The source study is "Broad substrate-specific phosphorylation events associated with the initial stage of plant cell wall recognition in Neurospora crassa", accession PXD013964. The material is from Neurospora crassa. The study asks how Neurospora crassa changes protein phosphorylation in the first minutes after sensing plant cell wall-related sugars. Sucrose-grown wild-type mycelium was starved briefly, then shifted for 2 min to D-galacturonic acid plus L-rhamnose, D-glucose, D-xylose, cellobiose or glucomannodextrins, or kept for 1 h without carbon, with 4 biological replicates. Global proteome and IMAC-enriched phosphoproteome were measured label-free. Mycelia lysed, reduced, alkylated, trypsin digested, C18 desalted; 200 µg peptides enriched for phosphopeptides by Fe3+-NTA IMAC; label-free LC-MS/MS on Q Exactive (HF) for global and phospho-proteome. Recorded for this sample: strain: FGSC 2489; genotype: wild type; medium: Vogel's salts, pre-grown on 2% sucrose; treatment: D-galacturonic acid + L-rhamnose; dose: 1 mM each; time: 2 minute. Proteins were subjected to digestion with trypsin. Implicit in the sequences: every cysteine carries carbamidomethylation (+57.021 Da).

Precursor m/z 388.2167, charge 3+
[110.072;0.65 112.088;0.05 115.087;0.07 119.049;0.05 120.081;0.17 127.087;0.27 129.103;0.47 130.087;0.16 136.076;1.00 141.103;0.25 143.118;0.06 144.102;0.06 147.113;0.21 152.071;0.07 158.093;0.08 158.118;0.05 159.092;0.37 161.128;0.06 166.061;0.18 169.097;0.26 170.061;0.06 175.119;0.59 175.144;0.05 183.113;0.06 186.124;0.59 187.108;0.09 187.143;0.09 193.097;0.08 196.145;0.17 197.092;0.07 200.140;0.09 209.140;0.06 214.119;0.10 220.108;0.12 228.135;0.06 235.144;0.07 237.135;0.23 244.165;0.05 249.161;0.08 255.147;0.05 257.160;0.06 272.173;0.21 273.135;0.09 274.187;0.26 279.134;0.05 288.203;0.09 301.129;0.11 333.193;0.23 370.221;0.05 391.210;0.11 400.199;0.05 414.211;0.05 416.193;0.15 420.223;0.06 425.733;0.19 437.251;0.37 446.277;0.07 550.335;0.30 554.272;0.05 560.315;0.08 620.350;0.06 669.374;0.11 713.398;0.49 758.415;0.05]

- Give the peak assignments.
  175.12 [y1] | 274.19 [y2] | 437.25 [y3] | 550.34 [y4] | 713.40 [y5] | 425.73 [y6++] | 214.12 [b2] | 158.09 [y1-NH3] | 257.16 [y2-NH3] | 420.22 [y3-NH3] | 197.09 [b2-NH3] | 186.12 [a2] | 209.14 [int(VH-CO)] | 237.14 [int(VH)] | 273.14 [int(HY-CO)] | 301.13 [int(HY)] | 400.20 [int(VHY)] | 414.21 [int(HYL)] | 110.07 [H immonium] | 112.09 [R-NH3 immonium] | 136.08 [Y immonium]

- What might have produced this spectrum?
  NVVHYLYVR
Confidence: high
Close rivals: none